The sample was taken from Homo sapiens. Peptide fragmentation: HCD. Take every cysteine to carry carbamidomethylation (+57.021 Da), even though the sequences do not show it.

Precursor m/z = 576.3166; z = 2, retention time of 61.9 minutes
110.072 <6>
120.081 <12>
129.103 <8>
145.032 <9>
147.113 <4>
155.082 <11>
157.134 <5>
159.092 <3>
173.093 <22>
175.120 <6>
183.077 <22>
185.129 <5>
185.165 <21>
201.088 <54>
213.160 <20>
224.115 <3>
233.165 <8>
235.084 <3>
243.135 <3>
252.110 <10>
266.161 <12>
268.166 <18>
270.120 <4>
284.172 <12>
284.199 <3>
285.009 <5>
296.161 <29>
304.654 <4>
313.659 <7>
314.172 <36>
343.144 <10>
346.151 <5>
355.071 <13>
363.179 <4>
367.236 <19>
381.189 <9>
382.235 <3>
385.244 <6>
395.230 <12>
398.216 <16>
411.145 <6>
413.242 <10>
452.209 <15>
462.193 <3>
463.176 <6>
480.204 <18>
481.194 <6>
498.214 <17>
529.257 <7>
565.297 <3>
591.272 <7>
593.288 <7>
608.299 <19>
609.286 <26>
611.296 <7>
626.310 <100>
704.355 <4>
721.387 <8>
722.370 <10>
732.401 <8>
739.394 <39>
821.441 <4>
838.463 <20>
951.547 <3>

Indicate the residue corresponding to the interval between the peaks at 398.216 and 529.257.
Difference 131.041, in line with methionine (M) (residue mass 131.040).

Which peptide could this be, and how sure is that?
EAIVLPMNHK
Match probability: 99%
Competing matches: none

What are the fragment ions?
- 110.072: Imm-H
- 129.103: y1-H2O
- 147.113: y1
- 157.134: int(AI-CO)
- 173.093: a2
- 183.077: b2-H2O
- 185.129: int(AI)
- 185.165: int(IV-CO)
- 201.088: b2
- 213.160: int(IV)
- 224.115: int(NH-CO)
- 252.110: int(NH)
- 266.161: y2-H2O
- 284.172: y2
- 284.199: int(AIV)
- 296.161: b3-H2O
- 313.659: y5^2+
- 314.172: b3
- 343.144: int(PMN)
- 381.189: y3-NH3
- 385.244: a4
- 395.230: b4-H2O
- 398.216: y3
- 413.242: b4
- 480.204: int(PMNH)
- 529.257: y4
- 609.286: y5-NH3
- 626.310: y5
- 722.370: y6-NH3
- 739.394: y6
- 821.441: y7-NH3
- 838.463: y7
- 951.547: y8

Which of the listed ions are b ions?
b2, b3 and b4.